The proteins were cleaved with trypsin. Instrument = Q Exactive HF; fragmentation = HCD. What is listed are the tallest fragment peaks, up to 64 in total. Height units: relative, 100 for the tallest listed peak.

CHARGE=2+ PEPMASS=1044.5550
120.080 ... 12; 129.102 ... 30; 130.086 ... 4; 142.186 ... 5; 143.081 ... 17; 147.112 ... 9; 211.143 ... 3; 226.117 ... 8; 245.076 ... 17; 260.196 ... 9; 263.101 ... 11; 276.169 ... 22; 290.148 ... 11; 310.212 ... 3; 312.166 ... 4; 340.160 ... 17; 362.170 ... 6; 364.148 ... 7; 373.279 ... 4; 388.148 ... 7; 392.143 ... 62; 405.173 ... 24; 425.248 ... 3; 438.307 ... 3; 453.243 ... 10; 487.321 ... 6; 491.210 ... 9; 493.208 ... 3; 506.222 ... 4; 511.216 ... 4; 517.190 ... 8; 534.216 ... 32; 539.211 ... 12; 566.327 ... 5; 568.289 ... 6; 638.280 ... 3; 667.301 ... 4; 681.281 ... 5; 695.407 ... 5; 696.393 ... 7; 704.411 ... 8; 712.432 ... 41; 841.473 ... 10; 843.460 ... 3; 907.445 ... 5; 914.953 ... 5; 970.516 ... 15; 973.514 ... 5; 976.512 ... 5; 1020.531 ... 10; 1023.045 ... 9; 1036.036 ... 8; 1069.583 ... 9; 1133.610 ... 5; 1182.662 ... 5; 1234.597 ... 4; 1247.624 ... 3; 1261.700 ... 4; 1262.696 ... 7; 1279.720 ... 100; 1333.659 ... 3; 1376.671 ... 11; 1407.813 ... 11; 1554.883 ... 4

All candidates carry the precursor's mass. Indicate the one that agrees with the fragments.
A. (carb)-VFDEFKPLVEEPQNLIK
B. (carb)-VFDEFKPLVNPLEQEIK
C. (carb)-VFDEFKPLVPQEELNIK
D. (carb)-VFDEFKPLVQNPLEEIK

Choice A ((carb)-VFDEFKPLVEEPQNLIK).

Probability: 0.90
Peak labels: 120.080 imm F, 129.102 y1-H2O, 130.086 y1-NH3, 143.081 b1, 147.112 y1, 211.143 internal-PL, 226.117 internal-PQ, 245.076 internal-DE, 260.196 y2, 263.101 internal-FD, 276.169 internal-FK, 290.148 b2, 310.212 internal-PLV, 340.160 internal-PQN, 373.279 y3, 392.143 internal-FDE, 405.173 b3, 438.307 internal-KPLV, 453.243 internal-PQNL, 487.321 y4, 506.222 a4, 534.216 b4, 539.211 internal-FDEF, 566.327 internal-PQNLI, 681.281 b5, 695.407 y6-NH3, 704.411 y12(2+), 712.432 y6, 841.473 y7, 914.953 b15(2+), 970.516 y8, 973.514 y16(2+), 1036.036 p-NH3(2+), 1069.583 y9, 1182.662 y10, 1247.624 b10, 1261.700 y11-H2O, 1262.696 y11-NH3, 1279.720 y11, 1376.671 b11, 1407.813 y12, 1554.883 y13